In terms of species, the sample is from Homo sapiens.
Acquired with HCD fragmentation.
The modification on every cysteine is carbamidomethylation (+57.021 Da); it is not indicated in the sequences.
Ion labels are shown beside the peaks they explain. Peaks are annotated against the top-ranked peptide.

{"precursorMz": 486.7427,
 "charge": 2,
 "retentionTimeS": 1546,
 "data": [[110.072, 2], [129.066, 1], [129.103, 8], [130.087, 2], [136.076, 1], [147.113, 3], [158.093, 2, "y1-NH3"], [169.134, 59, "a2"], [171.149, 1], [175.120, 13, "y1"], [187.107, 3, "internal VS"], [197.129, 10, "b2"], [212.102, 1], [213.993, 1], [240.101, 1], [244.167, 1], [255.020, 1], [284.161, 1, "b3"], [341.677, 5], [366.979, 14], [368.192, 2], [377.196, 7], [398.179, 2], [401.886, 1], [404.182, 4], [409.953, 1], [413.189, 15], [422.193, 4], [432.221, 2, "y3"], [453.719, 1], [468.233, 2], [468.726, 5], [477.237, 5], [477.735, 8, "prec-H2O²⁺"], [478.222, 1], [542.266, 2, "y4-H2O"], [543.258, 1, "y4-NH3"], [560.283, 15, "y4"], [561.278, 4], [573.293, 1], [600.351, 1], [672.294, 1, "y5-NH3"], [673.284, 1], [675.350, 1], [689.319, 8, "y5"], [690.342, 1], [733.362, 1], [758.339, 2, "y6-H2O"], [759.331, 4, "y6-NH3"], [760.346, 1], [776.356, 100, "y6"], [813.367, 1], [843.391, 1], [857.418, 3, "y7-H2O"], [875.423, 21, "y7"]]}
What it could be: {"PVSEQQER": 0.99}
Mods: none
Monoisotopic mass: 971.4672 Da
Mass error: +3.7 ppm
Intensity explained: 70%
Bonds covered: 6 of 7
From protein: 26S proteasome non-ATPase regulatory subunit 13 (PSMD13, Q9UNM6)
Position in protein: 189-196
Residues whose order the peaks leave open: Q6-E7